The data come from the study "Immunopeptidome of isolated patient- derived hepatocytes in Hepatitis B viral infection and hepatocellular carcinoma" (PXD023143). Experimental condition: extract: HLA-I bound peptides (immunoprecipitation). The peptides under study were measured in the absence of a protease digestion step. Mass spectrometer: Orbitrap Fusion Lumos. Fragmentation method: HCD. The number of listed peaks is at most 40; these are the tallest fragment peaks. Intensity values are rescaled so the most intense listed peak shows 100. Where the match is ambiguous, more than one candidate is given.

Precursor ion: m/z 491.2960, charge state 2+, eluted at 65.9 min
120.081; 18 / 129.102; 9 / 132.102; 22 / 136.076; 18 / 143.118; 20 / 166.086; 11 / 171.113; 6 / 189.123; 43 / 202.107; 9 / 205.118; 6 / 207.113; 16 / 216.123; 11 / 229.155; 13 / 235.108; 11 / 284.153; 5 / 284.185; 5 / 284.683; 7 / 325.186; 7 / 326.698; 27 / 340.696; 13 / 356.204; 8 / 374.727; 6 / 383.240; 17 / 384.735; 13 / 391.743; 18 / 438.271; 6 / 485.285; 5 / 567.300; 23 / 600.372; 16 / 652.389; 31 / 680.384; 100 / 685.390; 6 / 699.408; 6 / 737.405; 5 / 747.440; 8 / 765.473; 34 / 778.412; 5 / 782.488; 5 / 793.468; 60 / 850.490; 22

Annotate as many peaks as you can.
m/z 132.10: y1 +L
m/z 189.12: y2 +G
m/z 782.49: y7
m/z 391.74: y7++
m/z 356.20: b3 +AQR
m/z 567.30: b5 +PN
m/z 284.15: b5++
m/z 680.38: b6 +L
m/z 340.70: b6++
m/z 793.47: b7 +I
m/z 850.49: b8 +G
m/z 171.11: y2-H2O
m/z 652.39: a6
m/z 765.47: a7
m/z 325.19: int(PNL)
m/z 438.27: int(PNLI)

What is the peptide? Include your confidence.
AQRPNLIGL
Est. probability: 0.99

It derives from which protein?
RNA-binding protein 26 (RBM26, Q5T8P6), residues 454 to 462.

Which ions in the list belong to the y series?
y1, y2 and y7.

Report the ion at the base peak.
Peak at m/z 680.384, assigned b6: the first 6 residues (AQRPNL), charge 1+.